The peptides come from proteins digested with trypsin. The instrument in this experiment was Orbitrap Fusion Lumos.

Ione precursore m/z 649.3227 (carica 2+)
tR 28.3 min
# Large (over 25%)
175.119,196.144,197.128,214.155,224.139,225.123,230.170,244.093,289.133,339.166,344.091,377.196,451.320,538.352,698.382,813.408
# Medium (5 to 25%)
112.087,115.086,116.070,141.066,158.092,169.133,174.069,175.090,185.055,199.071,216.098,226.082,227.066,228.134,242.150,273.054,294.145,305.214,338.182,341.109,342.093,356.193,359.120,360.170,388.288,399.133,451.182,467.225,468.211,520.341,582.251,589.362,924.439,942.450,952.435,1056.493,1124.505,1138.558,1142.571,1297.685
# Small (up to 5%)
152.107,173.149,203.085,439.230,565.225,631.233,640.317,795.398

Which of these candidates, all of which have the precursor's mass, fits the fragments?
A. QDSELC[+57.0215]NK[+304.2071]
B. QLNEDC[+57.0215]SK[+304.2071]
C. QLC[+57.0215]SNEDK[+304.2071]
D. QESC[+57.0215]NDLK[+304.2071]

Best fit: B
Per candidate, the matched b and y ions number 2 for A, 8 for B, 3 for C and 1 for D.

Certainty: confident
Peak annotations:
| m/z | ion |
|---|---|
| 214.155 | a2 |
| 216.098 | internal NE-CO |
| 224.139 | b2-H2O |
| 225.123 | b2-NH3 |
| 226.082 | internal NE-H2O |
| 228.134 | internal LN |
| 242.150 | b2 |
| 244.093 | internal NE |
| 305.214 | tag ion |
| 338.182 | b3-H2O |
| 339.166 | b3-NH3 |
| 341.109 | internal NED-H2O |
| 356.193 | b3 |
| 359.120 | internal NED |
| 451.320 | y1 |
| 467.225 | b4-H2O |
| 468.211 | b4-NH3 |
| 520.341 | y2-H2O |
| 538.352 | y2 |
| 582.251 | b5-H2O |
| 640.317 | precursor-H2O++ |
| 698.382 | y3 |
| 795.398 | y4-H2O |
| 813.408 | y4 |
| 924.439 | y5-H2O |
| 942.450 | y5 |
| 1056.493 | y6 |